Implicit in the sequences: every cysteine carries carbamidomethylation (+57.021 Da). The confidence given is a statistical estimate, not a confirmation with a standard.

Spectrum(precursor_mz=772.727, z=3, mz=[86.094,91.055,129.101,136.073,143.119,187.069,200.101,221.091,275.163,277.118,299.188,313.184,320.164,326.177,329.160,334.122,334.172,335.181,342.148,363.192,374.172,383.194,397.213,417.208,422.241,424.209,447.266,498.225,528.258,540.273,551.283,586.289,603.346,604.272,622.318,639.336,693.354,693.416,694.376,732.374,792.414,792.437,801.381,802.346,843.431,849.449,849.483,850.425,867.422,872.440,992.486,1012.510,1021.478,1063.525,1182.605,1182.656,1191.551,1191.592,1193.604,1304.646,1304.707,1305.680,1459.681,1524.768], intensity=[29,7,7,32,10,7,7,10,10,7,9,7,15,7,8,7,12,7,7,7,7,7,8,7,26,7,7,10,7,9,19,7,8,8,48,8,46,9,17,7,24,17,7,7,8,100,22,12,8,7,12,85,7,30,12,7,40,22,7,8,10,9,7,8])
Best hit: YGILGVEMEAAGIYGVAAEFGAK
Posterior probability: 99%
Other contenders: none found
Modified residues: none
Monoisotopic mass: 2315.1508 Da
Matched intensity: 54%
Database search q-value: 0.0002
Source protein: Purine nucleoside phosphorylase DeoD-type (deoD, P0ABP9)
Location: 174-196
Taxon: Escherichia coli
Observed mass: 2315.159 Da
Stretches of unproven order: Y1-G2, G5-V6, E7-E9, F20-K23
Peak labels:
849.449 y9
1012.510 y10
622.318 y6
693.354 y7
1063.525 b10
86.094 L/I immonium
422.241 y4
792.414 y8
1191.592 b12
551.283 y5
992.486 b9
334.172 b3
1182.605 y12
221.091 b2
1524.768 b15
603.346 b6
1304.646 b13
129.101 y1-18
277.118 EF internal
447.266 b4

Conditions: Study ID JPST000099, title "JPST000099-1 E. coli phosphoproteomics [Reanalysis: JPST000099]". The biological material was derived from Escherichia coli. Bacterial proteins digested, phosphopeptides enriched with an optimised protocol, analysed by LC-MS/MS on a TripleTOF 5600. Recorded for this sample: extract: phosphopeptide enrichment. Digestion protease: trypsin. MS used: TripleTOF 5600.